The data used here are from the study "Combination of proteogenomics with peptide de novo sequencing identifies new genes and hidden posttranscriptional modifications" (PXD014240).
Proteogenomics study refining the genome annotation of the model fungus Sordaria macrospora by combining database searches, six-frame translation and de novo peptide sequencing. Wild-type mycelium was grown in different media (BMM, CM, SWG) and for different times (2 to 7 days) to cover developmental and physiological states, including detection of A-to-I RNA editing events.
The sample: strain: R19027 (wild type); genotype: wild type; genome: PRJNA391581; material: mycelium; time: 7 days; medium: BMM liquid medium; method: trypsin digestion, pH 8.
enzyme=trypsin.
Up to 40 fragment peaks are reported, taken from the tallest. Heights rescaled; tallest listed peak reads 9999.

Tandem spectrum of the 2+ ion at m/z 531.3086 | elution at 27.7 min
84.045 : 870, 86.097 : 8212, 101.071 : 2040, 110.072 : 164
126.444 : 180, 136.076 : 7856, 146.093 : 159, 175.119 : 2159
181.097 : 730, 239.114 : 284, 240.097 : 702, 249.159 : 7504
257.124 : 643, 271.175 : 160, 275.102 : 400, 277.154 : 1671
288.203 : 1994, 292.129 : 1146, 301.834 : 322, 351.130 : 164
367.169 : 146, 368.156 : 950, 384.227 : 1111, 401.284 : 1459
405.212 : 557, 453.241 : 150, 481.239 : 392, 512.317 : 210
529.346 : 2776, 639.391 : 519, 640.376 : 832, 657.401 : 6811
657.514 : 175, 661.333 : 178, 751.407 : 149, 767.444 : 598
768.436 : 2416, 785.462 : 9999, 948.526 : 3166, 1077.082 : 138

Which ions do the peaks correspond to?
175.119 is y1 +R, 288.203 is y2 +L, 401.284 is y3 +I, 529.346 is y4 +Q, 657.401 is y5 +Q, 785.462 is y6 +Q, 948.526 is y7 +Y, 277.154 is b2 +IY, 405.212 is b3 +Q, 661.333 is b5 +QQ, 271.175 is y2-NH3, 512.317 is y4-NH3, 640.376 is y5-NH3, 768.436 is y6-NH3, 249.159 is a2, 257.124 is internal QQ, 292.129 is internal YQ, 84.045 is imm Q-NH3, 86.097 is imm L/I, 101.071 is imm Q, 136.076 is imm Y

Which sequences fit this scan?
1. IYQQQILR (almost certain)

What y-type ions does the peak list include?
y1, y2, y3, y4, y5, y6 and y7.

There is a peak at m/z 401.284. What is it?
The peak at m/z 401.284 belongs to y3, i.e. the last 3 residues (ILR), charge 1+.